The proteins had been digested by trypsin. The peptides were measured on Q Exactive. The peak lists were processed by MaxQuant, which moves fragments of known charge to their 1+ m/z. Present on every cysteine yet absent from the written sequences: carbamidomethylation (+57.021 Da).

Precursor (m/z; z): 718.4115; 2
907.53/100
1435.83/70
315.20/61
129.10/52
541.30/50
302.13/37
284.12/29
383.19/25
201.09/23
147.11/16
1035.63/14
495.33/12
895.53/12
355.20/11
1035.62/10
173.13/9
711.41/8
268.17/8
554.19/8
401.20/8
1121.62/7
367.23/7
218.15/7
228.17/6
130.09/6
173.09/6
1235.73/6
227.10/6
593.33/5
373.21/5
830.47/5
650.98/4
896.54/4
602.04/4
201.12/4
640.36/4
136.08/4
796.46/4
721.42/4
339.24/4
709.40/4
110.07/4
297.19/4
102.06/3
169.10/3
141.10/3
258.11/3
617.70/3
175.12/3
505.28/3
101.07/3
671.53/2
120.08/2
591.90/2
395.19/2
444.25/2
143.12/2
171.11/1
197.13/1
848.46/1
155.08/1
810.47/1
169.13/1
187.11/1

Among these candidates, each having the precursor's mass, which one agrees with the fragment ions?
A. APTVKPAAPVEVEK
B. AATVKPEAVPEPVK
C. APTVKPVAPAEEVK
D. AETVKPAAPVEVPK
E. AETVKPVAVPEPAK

E
b and y ions matched: 2 for A, 1 for B, 2 for C, 8 for D and 17 for E.

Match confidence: firm, 99%
Fragment assignments: 907.53 -> y9, 315.20 -> y3, 129.10 -> y1-H2O, 541.30 -> y5, 302.13 -> b3, 284.12 -> b3-H2O, 383.19 -> b4-H2O, 201.09 -> b2, 147.11 -> y1, 895.53 -> b9, 1035.62 -> y10, 711.41 -> y7, 268.17 -> PVA internal, 401.20 -> b4, 1121.62 -> b11, 367.23 -> PVAV internal, 218.15 -> y2, 228.17 -> VK internal, 130.09 -> y1-NH3, 173.09 -> a2, 1235.73 -> y12, 227.10 -> PE internal, 593.33 -> PVAVPE internal, 373.21 -> a4, 201.12 -> y2-NH3, 640.36 -> y6, 796.46 -> b8, 709.40 -> precursor-H2O^2, 297.19 -> y3-H2O, 102.06 -> Imm-E, 169.10 -> PA internal, 141.10 -> PA-CO internal, 395.19 -> PEPA internal, 444.25 -> y4, 143.12 -> VA-CO internal, 171.11 -> VA internal, 197.13 -> PV internal, 810.47 -> y8, 169.13 -> PV-CO internal